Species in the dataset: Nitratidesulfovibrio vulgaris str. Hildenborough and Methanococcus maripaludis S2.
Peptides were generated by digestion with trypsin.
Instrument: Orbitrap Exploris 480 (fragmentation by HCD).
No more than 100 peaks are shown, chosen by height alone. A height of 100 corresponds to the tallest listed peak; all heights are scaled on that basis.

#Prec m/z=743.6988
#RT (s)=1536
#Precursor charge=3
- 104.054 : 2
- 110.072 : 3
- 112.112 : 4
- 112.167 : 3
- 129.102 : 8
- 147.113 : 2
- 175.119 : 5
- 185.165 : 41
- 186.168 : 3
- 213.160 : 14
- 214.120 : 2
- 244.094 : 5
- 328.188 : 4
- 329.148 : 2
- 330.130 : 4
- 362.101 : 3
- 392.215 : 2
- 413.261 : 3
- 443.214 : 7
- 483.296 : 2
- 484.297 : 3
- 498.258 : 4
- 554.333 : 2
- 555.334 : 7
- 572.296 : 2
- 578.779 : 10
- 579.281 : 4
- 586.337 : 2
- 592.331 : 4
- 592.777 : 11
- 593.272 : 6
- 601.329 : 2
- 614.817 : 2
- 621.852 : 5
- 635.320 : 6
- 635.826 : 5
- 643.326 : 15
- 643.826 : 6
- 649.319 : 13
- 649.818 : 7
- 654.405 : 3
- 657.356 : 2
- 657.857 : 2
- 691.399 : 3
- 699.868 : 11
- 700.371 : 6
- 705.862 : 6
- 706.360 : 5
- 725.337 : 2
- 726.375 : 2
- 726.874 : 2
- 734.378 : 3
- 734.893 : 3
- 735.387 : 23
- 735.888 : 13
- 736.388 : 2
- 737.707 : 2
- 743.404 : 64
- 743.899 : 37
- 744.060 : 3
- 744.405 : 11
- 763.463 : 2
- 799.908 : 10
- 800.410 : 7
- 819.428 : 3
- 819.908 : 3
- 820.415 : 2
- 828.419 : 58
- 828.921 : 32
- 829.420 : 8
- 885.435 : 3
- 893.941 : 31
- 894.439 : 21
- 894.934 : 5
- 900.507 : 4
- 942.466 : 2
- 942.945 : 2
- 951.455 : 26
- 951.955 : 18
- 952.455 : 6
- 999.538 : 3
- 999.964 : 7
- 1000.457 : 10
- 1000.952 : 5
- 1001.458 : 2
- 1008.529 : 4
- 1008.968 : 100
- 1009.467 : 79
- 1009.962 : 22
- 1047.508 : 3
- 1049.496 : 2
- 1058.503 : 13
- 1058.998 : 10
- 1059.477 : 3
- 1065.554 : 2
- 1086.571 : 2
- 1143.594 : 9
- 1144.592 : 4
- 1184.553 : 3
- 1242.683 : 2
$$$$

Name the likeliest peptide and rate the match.
LVDDMGEALGTSAHMQELRR (0.99)

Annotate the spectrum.
104.054: immonium M
110.072: immonium H
175.119: y1
185.165: a2
186.168: a2 isotope
213.160: b2
328.188: b3
330.130: int(VDD)
362.101: int(DDM)
443.214: b4
555.334: y4-H2O
614.817: y10^2+
643.326: y11^2+
643.826: y11^2+ isotope
699.868: y12^2+
700.371: y12^2+ isotope
726.375: y13-H2O^2+
726.874: y13-NH3^2+
735.387: y13^2+
735.888: y13^2+ isotope
736.388: y13^2+ 2nd isotope
799.908: y14^2+
800.410: y14^2+ isotope
819.908: y15-NH3^2+
820.415: y15-NH3^2+ isotope
828.419: y15^2+
828.921: y15^2+ isotope
829.420: y15^2+ 2nd isotope
893.941: y16^2+
894.439: y16^2+ isotope
894.934: y16^2+ 2nd isotope
942.945: y17-NH3^2+
951.455: y17^2+
951.955: y17^2+ isotope
952.455: y17^2+ 2nd isotope
999.964: y18-H2O^2+
1000.457: y18-NH3^2+
1000.952: y18-NH3^2+ isotope
1001.458: y18-NH3^2+ 2nd isotope
1008.968: y18^2+
1009.467: y18^2+ isotope
1009.962: y18^2+ 2nd isotope
1049.496: y19-H2O^2+
1058.503: y19^2+
1058.998: y19^2+ isotope
Likely interfering peptide: VNDAILSHSGLGSGTQVSLSTGK [z=3] - y1 147.113, b2 214.120, b3 329.148, y4 392.215, y6 592.331, y7 691.399